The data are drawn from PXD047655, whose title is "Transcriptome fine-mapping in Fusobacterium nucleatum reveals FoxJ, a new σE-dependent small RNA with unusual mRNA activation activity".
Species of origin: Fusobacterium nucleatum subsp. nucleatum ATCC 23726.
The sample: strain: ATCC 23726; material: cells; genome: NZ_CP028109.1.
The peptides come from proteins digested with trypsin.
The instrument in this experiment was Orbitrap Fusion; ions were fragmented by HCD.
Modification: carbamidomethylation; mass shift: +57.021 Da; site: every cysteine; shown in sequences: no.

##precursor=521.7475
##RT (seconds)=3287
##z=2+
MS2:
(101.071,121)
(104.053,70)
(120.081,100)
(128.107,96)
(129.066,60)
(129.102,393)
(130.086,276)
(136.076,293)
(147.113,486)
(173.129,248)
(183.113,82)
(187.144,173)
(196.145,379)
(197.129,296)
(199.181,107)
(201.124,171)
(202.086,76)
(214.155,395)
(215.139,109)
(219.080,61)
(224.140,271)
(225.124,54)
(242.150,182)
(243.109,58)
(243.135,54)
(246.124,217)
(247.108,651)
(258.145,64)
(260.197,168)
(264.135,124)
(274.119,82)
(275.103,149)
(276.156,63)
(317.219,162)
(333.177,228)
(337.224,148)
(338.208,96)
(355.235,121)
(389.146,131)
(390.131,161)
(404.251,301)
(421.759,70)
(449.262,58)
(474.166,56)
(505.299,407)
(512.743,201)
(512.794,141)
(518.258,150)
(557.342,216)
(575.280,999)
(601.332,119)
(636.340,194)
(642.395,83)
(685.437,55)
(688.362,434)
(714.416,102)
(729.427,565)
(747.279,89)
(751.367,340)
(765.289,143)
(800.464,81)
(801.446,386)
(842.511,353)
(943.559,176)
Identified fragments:
mz,ion
101.07,a1
104.05,imm(M)
129.10,y1-H2O
130.09,y1-NH3
136.08,imm(Y)
147.11,y1
258.15,int SGL
260.20,y2
264.14,a2
274.12,b2-H2O
275.10,b2-NH3
317.22,y3
389.15,b3-H2O
390.13,b3-NH3
404.25,y4
505.30,y5
512.74,p-H2O^2+
636.34,y6
751.37,y7
765.29,b7-H2O
Top hit: QYDMTSGLK
Chance of being right: 0.50
Alternatives: QYDMTSGIK (0.50)
The sequence fits with Ile and with Leu.
Precursor neutral mass: 1041.480 Da
Further peaks fit a co-eluting peptide: QLLIGGQGEK (2+, m/z 521.80): b2 242.15, y2 276.16, y3 333.18, b3 355.24, y5 518.26, y6 575.28, y7 688.36, y8 801.45